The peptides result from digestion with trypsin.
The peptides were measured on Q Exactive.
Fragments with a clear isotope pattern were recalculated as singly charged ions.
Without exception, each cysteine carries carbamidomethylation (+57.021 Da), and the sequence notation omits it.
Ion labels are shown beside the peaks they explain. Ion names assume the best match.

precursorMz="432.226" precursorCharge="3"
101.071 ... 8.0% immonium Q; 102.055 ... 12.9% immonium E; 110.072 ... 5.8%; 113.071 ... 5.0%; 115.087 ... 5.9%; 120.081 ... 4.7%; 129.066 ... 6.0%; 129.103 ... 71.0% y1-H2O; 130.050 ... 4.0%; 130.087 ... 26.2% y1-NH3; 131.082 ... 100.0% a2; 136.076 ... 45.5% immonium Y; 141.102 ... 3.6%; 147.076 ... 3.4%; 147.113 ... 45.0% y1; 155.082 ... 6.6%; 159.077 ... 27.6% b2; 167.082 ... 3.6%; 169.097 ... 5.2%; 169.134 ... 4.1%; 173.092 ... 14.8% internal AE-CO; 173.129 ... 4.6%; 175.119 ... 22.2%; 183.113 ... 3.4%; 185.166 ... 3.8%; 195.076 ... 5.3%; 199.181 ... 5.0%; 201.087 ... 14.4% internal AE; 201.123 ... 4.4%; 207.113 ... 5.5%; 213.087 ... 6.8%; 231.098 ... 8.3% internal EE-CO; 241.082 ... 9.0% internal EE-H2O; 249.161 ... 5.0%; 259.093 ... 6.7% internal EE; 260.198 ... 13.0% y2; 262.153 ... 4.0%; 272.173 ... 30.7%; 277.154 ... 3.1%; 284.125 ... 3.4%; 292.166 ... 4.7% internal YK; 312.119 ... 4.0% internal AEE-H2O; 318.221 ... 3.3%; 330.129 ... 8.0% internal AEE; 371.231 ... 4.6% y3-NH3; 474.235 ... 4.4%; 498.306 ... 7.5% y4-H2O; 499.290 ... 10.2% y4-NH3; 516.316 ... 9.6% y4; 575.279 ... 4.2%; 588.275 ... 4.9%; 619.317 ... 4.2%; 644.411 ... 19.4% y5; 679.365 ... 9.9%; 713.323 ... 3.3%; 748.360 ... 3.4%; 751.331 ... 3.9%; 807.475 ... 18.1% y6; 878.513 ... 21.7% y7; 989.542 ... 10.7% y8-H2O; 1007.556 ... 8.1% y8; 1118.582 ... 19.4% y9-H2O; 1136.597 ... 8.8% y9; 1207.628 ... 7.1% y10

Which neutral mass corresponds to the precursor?
By the relation M = (m/z − 1.00728) × 3, M is 1293.656 Da.

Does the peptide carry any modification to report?
No modification to report.

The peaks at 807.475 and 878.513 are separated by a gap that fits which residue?
For a gap of 71.038, the match is alanine (A), with residue mass 71.037.

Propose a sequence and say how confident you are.
SAEEAYKQQIK [firm, 99%]

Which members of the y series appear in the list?
y1, y2, y4, y5, y6, y7, y8, y9 and y10.

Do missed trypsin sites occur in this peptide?
Count: 1. Location: after K7.

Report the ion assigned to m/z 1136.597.
You are looking at y9 at m/z 1136.597, which corresponds to the last 9 residues (EEAYKQQIK), charge 1+.

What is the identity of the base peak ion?
Ion a2 is the peak at m/z 131.082: the first 2 residues (SA), charge 1+, minus CO.